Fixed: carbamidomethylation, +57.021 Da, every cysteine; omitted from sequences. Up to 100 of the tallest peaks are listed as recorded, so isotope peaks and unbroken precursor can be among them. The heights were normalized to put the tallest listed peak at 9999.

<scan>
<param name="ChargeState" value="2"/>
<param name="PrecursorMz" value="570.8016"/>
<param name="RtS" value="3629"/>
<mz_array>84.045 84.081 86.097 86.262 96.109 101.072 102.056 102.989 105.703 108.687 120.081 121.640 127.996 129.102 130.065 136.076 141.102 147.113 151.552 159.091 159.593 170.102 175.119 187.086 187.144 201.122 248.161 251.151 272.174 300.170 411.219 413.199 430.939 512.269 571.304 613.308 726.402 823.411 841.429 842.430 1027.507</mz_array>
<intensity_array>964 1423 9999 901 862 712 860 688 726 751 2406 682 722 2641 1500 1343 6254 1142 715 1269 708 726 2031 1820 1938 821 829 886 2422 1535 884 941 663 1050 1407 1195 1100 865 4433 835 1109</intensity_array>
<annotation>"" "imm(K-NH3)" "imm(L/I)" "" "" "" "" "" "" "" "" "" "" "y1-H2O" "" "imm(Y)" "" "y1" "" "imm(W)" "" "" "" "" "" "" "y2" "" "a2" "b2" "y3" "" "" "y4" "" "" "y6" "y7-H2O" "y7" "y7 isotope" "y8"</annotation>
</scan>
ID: LWDLTTYTK 0.99
Precursor mass error: +2.1 ppm
Matched intensity: 51%
Bonds covered: 7 of 8
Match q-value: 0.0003
Protein's organism: Aspergillus brasiliensis
Residues the ladder does not order: L4-T5

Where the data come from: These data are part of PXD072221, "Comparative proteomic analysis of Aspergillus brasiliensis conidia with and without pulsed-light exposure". The sample was sourced from Aspergillus brasiliensis CBS 101740. The digesting enzyme was trypsin. These spectra were measured on Q Exactive HF.